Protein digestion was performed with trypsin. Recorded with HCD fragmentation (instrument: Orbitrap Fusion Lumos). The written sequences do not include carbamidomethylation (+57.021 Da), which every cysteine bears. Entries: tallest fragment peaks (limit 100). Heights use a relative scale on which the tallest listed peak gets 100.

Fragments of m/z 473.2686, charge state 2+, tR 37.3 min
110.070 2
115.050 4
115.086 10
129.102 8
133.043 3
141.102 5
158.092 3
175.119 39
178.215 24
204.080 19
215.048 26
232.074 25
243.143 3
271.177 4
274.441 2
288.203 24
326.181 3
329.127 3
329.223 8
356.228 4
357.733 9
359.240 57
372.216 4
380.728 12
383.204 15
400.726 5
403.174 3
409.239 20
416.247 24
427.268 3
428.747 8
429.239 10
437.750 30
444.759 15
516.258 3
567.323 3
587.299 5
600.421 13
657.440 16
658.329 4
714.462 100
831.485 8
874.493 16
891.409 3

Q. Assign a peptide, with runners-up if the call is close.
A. ACK[GG]LAIR
Estimated probability: 99%
Runners-up: none in contention

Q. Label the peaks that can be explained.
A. 133.043 (immonium C(cam)) | 158.092 (y1-17) | 175.119 (y1) | 204.080 (a2) | 232.074 (b2) | 271.177 (y2-17) | 288.203 (y2) | 356.228 (int(K[GG]L)) | 357.733 (y5^2) | 359.240 (y3) | 403.174 (int(CK[GG])) | 427.268 (int(K[GG]LA)) | 429.239 (y6-17^2) | 437.750 (y6^2) | 516.258 (int(CK[GG]L)) | 587.299 (b4) | 658.329 (b5) | 714.462 (y5) | 874.493 (y6)

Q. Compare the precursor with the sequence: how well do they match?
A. Error in ppm: +0.1 (calculated m/z 473.2686).

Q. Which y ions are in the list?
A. y1, y2, y3, y5 and y6.

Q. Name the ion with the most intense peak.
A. mz=714.462; ion=y5; description=the last 5 residues (KLAIR), charge 1+